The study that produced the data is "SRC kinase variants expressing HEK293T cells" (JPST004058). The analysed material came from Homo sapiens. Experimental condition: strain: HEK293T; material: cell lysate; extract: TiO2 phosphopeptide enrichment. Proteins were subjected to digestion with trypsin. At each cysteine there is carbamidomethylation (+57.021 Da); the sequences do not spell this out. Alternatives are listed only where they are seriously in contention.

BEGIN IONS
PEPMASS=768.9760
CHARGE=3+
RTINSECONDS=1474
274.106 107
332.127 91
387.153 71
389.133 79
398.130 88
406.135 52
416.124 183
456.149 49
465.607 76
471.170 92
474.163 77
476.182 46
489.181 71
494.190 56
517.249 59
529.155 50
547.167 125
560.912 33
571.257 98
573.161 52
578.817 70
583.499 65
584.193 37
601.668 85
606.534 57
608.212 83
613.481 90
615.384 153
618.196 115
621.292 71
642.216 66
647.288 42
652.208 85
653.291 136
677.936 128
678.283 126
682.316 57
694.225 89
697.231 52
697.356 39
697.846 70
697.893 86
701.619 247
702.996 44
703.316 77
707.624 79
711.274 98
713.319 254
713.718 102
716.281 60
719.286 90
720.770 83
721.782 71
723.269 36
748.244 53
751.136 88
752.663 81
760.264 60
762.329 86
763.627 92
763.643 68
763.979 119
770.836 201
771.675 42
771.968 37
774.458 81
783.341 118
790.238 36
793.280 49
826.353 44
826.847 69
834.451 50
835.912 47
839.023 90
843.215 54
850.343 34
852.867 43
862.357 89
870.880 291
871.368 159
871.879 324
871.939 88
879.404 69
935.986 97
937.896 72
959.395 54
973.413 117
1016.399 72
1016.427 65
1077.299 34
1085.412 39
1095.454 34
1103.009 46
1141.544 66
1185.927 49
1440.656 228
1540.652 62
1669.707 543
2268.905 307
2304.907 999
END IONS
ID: EGSCMAEDDAVDIEHENNNR [90%]
Mods: only the fixed ones | Chemical formula: C88H137N29O40S2 | Theoretical neutral mass: 2303.9019 Da | Precursor mass error: +1.9 ppm | Explained intensity: 35% | Bond coverage: 7 of 19 | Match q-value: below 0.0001 | Protein match: E3 ubiquitin-protein ligase RNF220 (RNF220, Q5VTB9) | Protein positions: 333-352 | Neutral mass: 2303.906 Da | Stretches of unproven order: E1-S3, C4-M5, D9-E14, H15-E16, N17-R20
Ion assignments:
517.249: y4
783.341: y6
713.319: y12^2
1540.652: y13
770.836: y13^2
1669.707: y14
870.880: y15^2
1016.399: y17^2
274.106: b3
647.288: y11-NH3^2
762.329: y13-NH3^2
826.353: y14-H2O^2
826.847: y14-NH3^2
862.357: y15-NH3^2
416.124: b4-H2O
547.167: b5-H2O
618.196: b6-H2O
2304.907: prec
332.127: internal MAE